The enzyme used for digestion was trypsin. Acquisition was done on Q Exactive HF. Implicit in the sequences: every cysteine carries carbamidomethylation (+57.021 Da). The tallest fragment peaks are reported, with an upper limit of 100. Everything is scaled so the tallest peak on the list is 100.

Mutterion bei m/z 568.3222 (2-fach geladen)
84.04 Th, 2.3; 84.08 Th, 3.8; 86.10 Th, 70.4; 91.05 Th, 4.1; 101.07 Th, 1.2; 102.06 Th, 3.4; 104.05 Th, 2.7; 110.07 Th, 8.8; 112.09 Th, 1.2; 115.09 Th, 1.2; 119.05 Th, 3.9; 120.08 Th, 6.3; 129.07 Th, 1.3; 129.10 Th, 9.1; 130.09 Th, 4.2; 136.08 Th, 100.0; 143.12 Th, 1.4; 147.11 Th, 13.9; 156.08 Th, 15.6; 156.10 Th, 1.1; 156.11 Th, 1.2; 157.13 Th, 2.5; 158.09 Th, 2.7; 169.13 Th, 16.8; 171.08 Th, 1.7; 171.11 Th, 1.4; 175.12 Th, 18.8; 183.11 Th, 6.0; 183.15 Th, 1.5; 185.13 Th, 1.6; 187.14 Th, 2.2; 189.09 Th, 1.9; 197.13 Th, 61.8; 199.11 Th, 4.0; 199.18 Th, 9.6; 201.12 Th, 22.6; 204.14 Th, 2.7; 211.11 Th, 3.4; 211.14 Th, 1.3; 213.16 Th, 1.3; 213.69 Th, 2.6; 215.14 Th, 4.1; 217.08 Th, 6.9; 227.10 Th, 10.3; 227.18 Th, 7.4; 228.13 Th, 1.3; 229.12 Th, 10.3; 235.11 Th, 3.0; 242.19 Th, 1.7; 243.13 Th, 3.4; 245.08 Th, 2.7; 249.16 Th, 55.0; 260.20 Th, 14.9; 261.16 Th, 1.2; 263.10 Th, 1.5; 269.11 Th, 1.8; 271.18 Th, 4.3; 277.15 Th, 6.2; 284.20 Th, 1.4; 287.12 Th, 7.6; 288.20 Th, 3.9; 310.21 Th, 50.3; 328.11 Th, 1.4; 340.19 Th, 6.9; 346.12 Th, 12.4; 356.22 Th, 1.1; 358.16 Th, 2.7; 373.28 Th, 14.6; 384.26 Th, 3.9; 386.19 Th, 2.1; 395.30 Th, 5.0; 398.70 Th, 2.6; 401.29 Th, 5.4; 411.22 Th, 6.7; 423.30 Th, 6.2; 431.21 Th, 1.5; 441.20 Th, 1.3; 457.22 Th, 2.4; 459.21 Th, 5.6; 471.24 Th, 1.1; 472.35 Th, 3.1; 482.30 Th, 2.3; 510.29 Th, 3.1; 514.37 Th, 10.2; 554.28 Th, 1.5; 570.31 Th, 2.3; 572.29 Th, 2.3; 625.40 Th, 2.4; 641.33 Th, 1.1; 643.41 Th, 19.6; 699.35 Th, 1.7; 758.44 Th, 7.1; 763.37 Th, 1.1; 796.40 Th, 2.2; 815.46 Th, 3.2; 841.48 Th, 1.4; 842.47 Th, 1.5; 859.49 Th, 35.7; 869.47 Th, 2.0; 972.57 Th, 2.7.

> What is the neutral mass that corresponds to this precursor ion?
With 1.00728 as the proton mass, (m/z − 1.00728) × 2 = 1134.630 Da.

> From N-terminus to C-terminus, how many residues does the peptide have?
Length: 9 residues.

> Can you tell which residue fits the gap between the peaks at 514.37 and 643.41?
Between the peaks lies a gap of 129.04, matching glutamate (E), for which the residue mass is 129.04.

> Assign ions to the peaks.
175.12  y1 +R
288.20  y2 +L
401.29  y3 +L
514.37  y4 +I
643.41  y5 +E
758.44  y6 +D
859.49  y7 +T
972.57  y8 +I
277.15  b2 +YI
158.09  y1-NH3
271.18  y2-NH3
384.26  y3-NH3
625.40  y5-H2O
841.48  y7-H2O
249.16  a2
187.14  internal-IT-CO
189.09  internal-TD-CO
197.13  internal-IT-H2O
199.18  internal-IL-CO
215.14  internal-IT
217.08  internal-TD
227.18  internal-IL
243.13  internal-EI
245.08  internal-DE
328.11  internal-TDE-H2O
346.12  internal-TDE
356.22  internal-EIL
358.16  internal-DEI
459.21  internal-ITDE
471.24  internal-DEIL
84.04  imm E-H2O
86.10  imm L/I
102.06  imm E
112.09  imm R-NH3
136.08  imm Y

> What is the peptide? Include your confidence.
YITDEILLR
Reliability: 99%

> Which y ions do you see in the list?
y1, y2, y3, y4, y5, y6, y7 and y8.

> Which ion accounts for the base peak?
The peak at m/z 136.08 is assigned to imm Y, which represents the immonium ion of tyrosine.